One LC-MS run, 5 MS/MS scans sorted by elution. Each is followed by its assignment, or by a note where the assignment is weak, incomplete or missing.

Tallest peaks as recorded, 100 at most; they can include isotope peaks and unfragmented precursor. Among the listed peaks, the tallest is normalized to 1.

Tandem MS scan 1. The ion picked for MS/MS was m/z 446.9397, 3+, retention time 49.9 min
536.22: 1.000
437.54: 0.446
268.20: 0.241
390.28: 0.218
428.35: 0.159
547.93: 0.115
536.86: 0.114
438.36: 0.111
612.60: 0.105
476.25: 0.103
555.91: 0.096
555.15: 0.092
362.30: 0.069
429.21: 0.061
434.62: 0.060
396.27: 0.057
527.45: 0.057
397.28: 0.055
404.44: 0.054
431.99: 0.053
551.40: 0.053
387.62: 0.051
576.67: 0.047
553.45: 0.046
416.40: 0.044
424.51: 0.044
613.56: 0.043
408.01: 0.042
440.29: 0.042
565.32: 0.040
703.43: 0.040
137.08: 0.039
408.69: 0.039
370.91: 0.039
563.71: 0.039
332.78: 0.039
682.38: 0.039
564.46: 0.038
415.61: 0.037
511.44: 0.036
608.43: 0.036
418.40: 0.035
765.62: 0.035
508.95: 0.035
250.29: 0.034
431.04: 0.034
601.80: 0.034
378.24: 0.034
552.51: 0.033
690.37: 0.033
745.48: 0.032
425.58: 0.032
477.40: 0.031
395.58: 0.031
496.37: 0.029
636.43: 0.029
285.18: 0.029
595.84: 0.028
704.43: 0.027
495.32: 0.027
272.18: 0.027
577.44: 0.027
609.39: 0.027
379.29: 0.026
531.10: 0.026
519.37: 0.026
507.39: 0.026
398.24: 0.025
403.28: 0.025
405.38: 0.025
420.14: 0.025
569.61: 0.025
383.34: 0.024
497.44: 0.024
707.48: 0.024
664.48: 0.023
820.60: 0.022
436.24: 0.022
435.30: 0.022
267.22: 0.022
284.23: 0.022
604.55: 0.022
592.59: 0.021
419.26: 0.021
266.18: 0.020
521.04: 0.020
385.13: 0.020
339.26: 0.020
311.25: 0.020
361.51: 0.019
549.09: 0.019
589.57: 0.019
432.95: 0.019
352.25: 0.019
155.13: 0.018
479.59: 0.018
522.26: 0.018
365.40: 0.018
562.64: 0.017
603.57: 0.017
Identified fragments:
y2 +LK[+8.0142]: 268.20
y4 +K[+8.0142]D: 519.37
y6 +AI: 703.43
y11^3: 428.35
b4: 436.24
b5 +E: 565.32
b6 +A: 636.43
b7 +A: 707.48
b8 +I: 820.60
b10^2 +K[+8.0142]D: 536.22
ID: GEK[+8.0142]LEAAIK[+8.0142]DLK[+8.0142] (prob. 99%)
Modified residues: a heavy SILAC label on K3, a heavy SILAC label on K9 and a heavy SILAC label on K12
Monoisotopic mass: 1337.7981 Da

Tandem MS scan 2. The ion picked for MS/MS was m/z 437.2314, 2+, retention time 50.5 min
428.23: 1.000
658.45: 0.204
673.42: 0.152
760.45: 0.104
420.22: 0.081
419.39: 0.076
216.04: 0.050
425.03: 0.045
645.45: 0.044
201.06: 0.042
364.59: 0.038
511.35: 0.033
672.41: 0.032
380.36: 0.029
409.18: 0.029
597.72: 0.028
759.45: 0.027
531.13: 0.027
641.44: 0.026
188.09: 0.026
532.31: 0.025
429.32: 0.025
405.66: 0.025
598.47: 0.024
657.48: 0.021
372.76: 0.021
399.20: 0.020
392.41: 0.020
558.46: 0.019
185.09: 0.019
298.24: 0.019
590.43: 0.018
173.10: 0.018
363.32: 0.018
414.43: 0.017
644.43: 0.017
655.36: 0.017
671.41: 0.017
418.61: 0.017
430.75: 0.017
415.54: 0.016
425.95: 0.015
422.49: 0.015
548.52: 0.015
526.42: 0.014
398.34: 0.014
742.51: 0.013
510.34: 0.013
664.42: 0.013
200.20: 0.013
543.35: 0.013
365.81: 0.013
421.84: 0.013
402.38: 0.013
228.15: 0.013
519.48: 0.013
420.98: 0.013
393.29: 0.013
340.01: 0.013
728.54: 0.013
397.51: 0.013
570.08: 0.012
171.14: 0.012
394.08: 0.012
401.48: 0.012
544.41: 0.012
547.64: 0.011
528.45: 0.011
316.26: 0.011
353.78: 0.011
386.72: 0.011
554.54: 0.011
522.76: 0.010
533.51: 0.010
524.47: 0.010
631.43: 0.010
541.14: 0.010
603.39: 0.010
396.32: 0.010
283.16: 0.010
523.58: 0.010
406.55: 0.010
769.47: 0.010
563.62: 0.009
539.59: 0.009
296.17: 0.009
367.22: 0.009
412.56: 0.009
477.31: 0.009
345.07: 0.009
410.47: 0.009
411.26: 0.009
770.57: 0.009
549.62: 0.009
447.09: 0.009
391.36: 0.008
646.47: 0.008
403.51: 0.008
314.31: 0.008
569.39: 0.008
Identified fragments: none
ID: unidentified

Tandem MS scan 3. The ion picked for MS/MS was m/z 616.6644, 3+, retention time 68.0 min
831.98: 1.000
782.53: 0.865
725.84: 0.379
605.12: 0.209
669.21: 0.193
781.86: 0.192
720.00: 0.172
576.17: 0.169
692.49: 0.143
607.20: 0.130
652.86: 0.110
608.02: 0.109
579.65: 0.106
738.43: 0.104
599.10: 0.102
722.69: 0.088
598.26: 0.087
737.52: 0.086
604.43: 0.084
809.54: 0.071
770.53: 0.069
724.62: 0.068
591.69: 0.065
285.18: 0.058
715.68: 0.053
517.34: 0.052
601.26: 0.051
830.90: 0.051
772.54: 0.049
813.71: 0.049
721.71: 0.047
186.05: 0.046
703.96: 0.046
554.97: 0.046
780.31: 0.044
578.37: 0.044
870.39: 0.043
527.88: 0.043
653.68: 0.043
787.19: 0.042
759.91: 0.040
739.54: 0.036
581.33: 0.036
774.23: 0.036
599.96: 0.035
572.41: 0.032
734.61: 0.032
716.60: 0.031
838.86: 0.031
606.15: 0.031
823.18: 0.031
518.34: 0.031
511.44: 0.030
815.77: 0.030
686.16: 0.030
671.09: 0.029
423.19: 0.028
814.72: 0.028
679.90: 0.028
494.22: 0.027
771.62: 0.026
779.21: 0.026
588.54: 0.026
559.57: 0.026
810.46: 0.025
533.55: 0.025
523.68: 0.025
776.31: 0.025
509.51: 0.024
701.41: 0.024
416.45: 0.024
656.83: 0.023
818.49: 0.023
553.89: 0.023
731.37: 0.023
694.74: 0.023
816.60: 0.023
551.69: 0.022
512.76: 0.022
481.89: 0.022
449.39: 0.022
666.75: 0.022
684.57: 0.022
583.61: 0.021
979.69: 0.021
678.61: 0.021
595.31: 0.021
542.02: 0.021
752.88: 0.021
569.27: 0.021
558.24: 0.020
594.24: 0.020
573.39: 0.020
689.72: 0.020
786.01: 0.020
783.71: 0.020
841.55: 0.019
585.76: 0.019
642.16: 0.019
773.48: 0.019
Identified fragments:
y11^2: 669.21
y12^2 +I: 725.84
y13^2 +L: 782.53
y14^2 +V: 831.98
b2 +GQ: 186.05
b5 +VLI: 511.44
y5-H2O: 598.26
ID: GQVLINNEK[+8.0142]DLQEGFK[+8.0142] (prob. 50%) or other (prob. 50%)

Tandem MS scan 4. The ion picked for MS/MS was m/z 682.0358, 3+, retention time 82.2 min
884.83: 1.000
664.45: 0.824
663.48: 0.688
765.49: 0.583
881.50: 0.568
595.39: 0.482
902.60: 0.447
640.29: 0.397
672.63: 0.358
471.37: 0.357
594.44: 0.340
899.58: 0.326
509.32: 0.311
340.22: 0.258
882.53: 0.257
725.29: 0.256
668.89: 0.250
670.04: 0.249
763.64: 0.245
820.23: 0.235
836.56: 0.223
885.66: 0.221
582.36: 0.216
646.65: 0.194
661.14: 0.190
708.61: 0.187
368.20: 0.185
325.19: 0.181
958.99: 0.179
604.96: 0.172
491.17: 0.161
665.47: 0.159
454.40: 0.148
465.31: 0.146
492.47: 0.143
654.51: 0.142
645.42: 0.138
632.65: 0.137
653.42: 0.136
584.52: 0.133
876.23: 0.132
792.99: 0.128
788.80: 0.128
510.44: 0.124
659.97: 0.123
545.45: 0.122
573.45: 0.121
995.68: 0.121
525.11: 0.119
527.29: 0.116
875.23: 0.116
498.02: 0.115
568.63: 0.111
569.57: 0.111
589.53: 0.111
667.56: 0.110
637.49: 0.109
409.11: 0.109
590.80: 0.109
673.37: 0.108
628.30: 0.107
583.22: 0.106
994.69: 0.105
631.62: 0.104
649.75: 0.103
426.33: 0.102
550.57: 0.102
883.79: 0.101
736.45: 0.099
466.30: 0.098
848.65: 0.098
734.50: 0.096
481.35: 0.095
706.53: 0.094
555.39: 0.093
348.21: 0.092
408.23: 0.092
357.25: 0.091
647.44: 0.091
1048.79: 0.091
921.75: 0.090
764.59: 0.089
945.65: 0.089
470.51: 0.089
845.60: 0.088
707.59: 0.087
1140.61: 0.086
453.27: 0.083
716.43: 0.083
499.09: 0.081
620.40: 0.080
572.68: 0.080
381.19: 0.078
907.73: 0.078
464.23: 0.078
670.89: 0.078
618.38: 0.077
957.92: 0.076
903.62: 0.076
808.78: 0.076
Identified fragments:
y5: 595.39
y6 +L: 708.61
y7 +G: 765.49
y8 +A: 836.56
y9 +A: 907.73
y9^2: 454.40
y14^2: 736.45
y15^2 +I: 792.99
y17^2 +NV: 899.58
b5: 573.45
b11^2: 604.96
b12^2 +A: 640.29
b13^2 +G: 668.89
b18^2: 945.65
b5-H2O: 555.39
ID: M[+15.9949]VNVILDK[+8.0142]EAAAGLPEDVK[+8.0142] (prob. 99%)
Modified residues: oxidation on M1, a heavy SILAC label on K8 and a heavy SILAC label on K19
Monoisotopic mass: 2043.0893 Da

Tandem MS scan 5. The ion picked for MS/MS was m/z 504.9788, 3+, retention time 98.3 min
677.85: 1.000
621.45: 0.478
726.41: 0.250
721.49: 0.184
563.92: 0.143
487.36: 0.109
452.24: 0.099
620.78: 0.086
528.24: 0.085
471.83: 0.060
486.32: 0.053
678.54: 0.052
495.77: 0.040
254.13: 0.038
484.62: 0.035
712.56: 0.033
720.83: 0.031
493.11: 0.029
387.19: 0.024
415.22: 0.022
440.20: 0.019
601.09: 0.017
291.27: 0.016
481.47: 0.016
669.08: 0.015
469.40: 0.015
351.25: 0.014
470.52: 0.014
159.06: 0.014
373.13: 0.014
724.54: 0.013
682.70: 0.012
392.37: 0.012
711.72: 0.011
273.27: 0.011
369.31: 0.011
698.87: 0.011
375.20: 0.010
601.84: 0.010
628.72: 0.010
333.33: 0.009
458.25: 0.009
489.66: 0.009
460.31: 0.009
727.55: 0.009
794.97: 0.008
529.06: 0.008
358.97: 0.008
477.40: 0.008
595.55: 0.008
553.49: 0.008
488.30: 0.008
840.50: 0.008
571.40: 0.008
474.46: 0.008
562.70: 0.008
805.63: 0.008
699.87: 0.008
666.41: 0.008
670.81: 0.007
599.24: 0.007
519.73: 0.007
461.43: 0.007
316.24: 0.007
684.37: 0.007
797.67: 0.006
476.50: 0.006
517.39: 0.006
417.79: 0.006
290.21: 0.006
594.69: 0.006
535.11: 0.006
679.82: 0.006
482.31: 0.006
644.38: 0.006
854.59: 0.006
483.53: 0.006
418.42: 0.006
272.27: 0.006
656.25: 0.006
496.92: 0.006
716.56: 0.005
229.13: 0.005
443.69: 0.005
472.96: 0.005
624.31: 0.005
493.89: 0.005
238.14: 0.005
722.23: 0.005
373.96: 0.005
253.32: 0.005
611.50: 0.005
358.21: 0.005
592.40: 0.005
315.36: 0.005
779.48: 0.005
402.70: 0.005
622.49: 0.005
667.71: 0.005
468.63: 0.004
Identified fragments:
y7^2: 415.22
y8^2 +L: 471.83
y9^2 +I: 528.24
y10^2 +A: 563.92
y11^2 +D: 621.45
y12^2 +L: 677.85
y12^3: 452.24
y13^2 +S: 721.49
b4: 387.19
y13-H2O^2: 712.56
b3-H2O: 254.13
ID: ASLDAILLNAR[+10.0083]PIK[+8.0142] (prob. 99%)
Modified residues: a heavy SILAC label on R11 and a heavy SILAC label on K14
Monoisotopic mass: 1511.9154 Da

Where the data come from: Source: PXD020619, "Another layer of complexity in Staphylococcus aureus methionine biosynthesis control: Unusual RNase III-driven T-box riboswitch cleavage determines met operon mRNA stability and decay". Species of origin: Staphylococcus aureus subsp. aureus str. Newman. Proteins were digested with trypsin. Fragmentation technique: CID. The fragment scans are low resolution (about ±0.5 m/z).